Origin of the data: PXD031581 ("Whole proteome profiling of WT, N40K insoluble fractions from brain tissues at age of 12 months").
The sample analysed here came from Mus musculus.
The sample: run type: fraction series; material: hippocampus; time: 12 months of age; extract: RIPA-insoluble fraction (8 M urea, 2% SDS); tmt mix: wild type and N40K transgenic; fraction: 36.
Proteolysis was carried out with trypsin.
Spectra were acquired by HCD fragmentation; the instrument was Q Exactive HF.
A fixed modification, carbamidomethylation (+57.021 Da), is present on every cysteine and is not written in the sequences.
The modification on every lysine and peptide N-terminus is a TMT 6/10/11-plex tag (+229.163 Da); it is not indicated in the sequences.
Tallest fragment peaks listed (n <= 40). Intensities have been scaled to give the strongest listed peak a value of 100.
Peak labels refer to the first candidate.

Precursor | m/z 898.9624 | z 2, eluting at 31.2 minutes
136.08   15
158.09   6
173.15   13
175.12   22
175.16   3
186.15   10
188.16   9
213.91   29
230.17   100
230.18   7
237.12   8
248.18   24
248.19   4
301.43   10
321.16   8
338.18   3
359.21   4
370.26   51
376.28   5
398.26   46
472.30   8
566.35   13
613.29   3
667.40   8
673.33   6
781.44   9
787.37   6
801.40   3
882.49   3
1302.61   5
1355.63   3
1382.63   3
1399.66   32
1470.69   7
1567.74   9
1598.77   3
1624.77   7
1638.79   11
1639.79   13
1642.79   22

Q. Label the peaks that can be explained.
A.
- y1, 175.12
- y2, 338.18
- y5, 673.33
- y6, 787.37
- y11, 1302.61
- y12, 1399.66
- y13, 1470.69
- b2, 398.26
- b4, 566.35
- b5, 667.40
- b6, 781.44
- b7, 882.49
- y1-NH3, 158.09
- y2-NH3, 321.16
- y12-NH3, 1382.63
- a2, 370.26
- internal PATNTQ, 613.29
- Imm-Y, 136.08
- tag ion, 230.17

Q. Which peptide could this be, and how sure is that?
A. PAPATNTQNYATYR
Assignment confidence: 99%
Lower-ranked matches: none in contention